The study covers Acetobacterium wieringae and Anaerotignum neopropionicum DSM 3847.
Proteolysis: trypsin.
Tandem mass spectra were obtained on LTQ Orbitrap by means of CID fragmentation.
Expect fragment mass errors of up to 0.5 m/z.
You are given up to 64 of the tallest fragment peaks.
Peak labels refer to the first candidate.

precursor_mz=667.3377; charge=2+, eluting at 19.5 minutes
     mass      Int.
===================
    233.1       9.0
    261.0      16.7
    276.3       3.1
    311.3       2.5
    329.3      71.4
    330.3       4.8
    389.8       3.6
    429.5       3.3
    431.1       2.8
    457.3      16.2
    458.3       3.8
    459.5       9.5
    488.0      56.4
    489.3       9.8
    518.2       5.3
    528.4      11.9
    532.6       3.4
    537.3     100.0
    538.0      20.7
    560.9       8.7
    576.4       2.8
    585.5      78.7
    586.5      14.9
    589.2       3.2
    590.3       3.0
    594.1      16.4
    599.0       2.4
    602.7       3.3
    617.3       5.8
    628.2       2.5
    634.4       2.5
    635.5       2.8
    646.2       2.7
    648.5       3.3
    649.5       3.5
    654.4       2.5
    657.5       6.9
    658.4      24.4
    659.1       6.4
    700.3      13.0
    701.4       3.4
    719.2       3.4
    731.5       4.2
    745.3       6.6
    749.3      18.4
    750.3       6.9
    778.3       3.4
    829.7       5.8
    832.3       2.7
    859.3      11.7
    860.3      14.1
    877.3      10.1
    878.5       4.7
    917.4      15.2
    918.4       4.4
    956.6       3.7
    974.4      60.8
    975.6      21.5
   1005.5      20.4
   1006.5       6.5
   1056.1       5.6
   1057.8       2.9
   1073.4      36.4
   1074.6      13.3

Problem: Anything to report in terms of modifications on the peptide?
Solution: Yes: carbamidomethylation on C6.

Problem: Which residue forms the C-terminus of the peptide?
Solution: R = arginine.

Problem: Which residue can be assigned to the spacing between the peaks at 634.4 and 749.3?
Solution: The gap amounts to 114.9; the matching residue is aspartate (D) at residue mass 115.0.

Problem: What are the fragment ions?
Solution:
| m/z | ion |
|---|---|
| 537.3 | y11++ |
| 585.5 | y6 |
| 329.3 | y3 |
| 974.4 | y10 |
| 488.0 | y10++ |
| 1073.4 | y11 |
| 658.4 | p-H2O++ |
| 975.6 | y10 M+1 |
| 1005.5 | b10 |
| 749.3 | b7 |
| 261.0 | b2 |
| 594.1 | y12++ |
| 457.3 | y4 |
| 917.4 | y9 |
| 586.5 | y6 M+1 |
| 860.3 | y8 |
| 1074.6 | y11 M+1 |
| 700.3 | y7 |
| 528.4 | y5 or y11-H2O++ |
| 859.3 | b9-H2O |
| 877.3 | b9 |
| 459.5 | y9++ |
| 233.1 | a2 |
| 750.3 | b7 M+1 |
| 1006.5 | b10 M+1 |
| 878.5 | b9 M+1 |
| 918.4 | y9 M+1 |
| 458.3 | y4 M+1 |
| 778.3 | a8 |
| 701.4 | y7 M+1 |
| 634.4 | b6 |

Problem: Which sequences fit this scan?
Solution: {"FLVGGC(cam)DGAKPGR": "high"}